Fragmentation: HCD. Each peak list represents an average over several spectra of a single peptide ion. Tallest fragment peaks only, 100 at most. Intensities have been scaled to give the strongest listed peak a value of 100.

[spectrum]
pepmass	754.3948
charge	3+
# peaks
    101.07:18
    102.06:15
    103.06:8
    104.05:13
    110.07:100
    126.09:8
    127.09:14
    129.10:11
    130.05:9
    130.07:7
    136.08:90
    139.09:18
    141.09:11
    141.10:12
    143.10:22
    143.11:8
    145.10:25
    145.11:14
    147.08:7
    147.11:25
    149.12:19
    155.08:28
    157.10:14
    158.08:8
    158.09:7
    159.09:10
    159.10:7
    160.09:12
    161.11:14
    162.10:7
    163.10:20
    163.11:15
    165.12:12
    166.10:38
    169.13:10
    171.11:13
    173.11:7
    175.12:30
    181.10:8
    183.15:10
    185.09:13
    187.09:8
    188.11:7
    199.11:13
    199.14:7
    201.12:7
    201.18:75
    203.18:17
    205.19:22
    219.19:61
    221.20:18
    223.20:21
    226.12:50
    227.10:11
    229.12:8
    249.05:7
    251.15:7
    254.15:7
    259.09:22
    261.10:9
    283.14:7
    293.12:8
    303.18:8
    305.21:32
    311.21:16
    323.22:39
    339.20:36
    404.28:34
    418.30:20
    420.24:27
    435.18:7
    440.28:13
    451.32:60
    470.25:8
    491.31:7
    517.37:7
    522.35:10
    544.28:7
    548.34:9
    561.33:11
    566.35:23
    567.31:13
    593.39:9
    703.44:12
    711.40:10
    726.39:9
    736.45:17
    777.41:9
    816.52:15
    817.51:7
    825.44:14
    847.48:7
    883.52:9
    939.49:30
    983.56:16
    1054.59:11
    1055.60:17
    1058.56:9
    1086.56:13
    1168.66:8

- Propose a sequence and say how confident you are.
  [iTRAQ8plex]-VSGYNNFYEFGLDK[iTRAQ8plex]
Confidence: 99%

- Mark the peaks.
  y1	451.32
y2	566.35
y4	736.45
y5	883.52
b1	404.28
b2	491.31
b3	548.34
b4	711.40
b5	825.44
b6	939.49
b7	1086.56
a7	1058.56
imm E	102.06
imm Y	136.08
intact tag	305.21

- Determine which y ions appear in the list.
  y1, y2, y4 and y5.